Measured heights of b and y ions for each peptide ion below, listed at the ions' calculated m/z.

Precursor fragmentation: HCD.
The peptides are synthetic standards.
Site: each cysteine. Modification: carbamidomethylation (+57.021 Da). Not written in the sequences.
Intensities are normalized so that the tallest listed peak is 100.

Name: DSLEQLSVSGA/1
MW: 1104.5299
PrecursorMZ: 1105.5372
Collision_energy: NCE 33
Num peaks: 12
147.076 6 y2
203.066 18 b2
234.108 18 y3
316.150 50 b3
333.177 5 y4
420.209 5 y5
445.193 100 b4
533.293 5 y6
573.251 58 b5
686.336 45 b6
773.368 13 b7
872.436 5 b8

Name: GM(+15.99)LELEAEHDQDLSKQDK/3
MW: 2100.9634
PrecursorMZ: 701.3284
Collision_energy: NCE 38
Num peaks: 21
147.113 22 y1
205.064 100 b2
262.140 28 y2
318.148 16 b3
390.198 22 y3
447.191 4 b4
518.293 18 y4
605.325 25 y5
607.294 24 y10++
671.815 6 y11++
718.409 19 y6
771.855 12 y13++
828.397 13 y14++
833.436 12 y7
892.919 8 y15++
949.461 10 y16++
961.495 12 y8
1076.522 25 y9
1213.581 20 y10
1342.623 5 y11
1413.661 5 y12

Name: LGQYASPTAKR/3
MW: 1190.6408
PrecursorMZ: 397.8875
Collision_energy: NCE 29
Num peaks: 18
171.113 30 b2
175.119 32 y1
238.153 2 y4++
286.679 64 y5++
299.171 19 b3
303.214 5 y2
330.195 48 y6++
365.714 30 y7++
374.251 14 y3
447.246 60 y8++
475.299 22 y4
511.275 13 y9++
533.272 2 b5
539.786 63 y10++
572.352 100 y5
659.383 61 y6
730.421 51 y7
893.484 35 y8

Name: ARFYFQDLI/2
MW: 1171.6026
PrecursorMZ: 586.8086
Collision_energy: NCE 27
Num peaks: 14
132.102 13 y1
228.146 4 b2
245.186 8 y2
343.176 1 b5++
360.213 3 y3
375.214 1 b3
407.206 7 b6++
464.719 10 b7++
521.261 1 b8++
538.277 15 b4
685.346 18 b5
813.404 14 b6
928.431 100 b7
1041.515 25 b8

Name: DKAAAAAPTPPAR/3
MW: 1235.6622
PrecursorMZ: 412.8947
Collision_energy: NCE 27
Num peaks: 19
175.119 4 y1
220.634 36 y4++
244.129 6 b2
264.642 2 b6++
300.161 3 b7++
315.166 6 b3
319.685 26 y6++
343.209 21 y3
348.687 2 b8++
386.203 7 b4
399.211 1 b9++
440.262 100 y4
457.241 15 b5
497.277 3 y11++
528.278 43 b6
541.309 16 y5
599.315 51 b7
638.362 38 y6
797.415 3 b9

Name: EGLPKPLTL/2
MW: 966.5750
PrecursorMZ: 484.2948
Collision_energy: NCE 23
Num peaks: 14
132.102 33 y1
187.071 24 b2
233.150 23 y2
300.155 16 b3
334.721 30 y6++
391.263 4 y7++
418.747 5 b8++
443.286 14 y4
571.381 9 y5
668.434 100 y6
735.440 8 b7
781.518 2 y7
836.488 19 b8
838.540 2 y8

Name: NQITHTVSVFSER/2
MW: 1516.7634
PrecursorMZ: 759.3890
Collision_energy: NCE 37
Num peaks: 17
175.119 31 y1
243.109 100 b2
356.193 19 b3
391.194 5 y3
457.241 5 b4
531.272 13 y9++
538.262 10 y4
581.796 4 y10++
637.330 8 y5
638.338 2 y11++
695.347 4 b6
724.362 35 y6
823.431 39 y7
924.479 69 y8
1061.537 50 y9
1162.585 66 y10
1275.669 16 y11

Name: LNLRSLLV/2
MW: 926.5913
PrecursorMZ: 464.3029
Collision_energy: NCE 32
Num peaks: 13
118.086 31 y1
228.134 13 b2
231.170 17 y2
292.679 2 b5++
341.218 2 b3
349.221 2 b6++
497.319 7 b4
584.352 22 b5
587.388 10 y5
697.436 100 b6
700.472 33 y6
810.520 56 b7
814.515 35 y7

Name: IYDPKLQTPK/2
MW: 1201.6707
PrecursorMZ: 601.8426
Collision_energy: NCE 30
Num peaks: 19
147.113 12 y1
244.166 21 y2
277.155 17 b2
345.213 5 y3
357.729 3 y6++
392.182 26 b3
406.255 100 y7++
463.769 19 y8++
473.272 5 y4
545.301 28 y9++
586.356 11 y5
617.329 1 b5
714.451 5 y6
730.413 2 b6
811.504 68 y7
858.472 2 b7
926.531 32 y8
959.520 4 b8
1089.594 9 y9

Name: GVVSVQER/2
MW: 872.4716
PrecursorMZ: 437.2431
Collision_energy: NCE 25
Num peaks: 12
157.097 22 b2
175.119 3 y1
256.166 10 b3
266.148 3 y4++
304.162 3 y2
343.198 3 b4
359.198 22 y6++
432.220 16 y3
531.289 25 y4
618.321 100 y5
699.367 2 b7
717.389 65 y6

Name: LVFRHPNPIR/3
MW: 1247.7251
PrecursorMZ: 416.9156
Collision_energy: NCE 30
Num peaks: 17
175.119 36 y1
193.132 2 y3++
213.160 7 b2
288.203 5 y2
298.679 31 y5++
327.198 2 b5++
367.209 2 y6++
385.256 54 y3
432.746 10 b7++
445.259 5 y7++
499.299 19 y4
516.329 23 b4
518.794 100 y8++
568.328 50 y9++
596.352 14 y5
653.388 28 b5
733.410 7 y6

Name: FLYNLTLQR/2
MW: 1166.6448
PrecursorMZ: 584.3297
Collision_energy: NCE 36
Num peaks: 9
175.119 15 y1
261.160 23 b2
303.178 5 y2
416.262 12 y3
517.309 32 y4
630.393 25 y5
744.436 54 y6
907.500 100 y7
1020.584 13 y8

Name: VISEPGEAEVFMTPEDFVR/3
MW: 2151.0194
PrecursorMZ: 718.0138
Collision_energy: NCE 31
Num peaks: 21
175.119 28 y1
213.160 100 b2
274.187 2 y2
300.192 26 b3
381.693 9 y6++
421.256 33 y3
429.234 4 b4
536.283 15 y4
665.325 9 y5
685.326 2 y11++
712.351 9 b7
762.378 26 y6
783.388 4 b8
862.403 4 y15++
863.426 11 y7
912.431 7 b9
994.466 9 y8
1011.499 4 b10
1141.535 13 y9
1240.603 4 y10
1369.646 2 y11

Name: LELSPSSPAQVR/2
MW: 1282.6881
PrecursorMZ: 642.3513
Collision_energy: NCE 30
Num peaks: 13
175.119 2 y1
243.134 49 b2
356.218 10 b3
421.230 32 y8++
443.250 8 b4
464.746 6 y9++
570.336 15 y5
657.368 9 y6
744.400 11 y7
841.453 100 y8
928.485 37 y9
1041.569 21 y10
1170.611 2 y11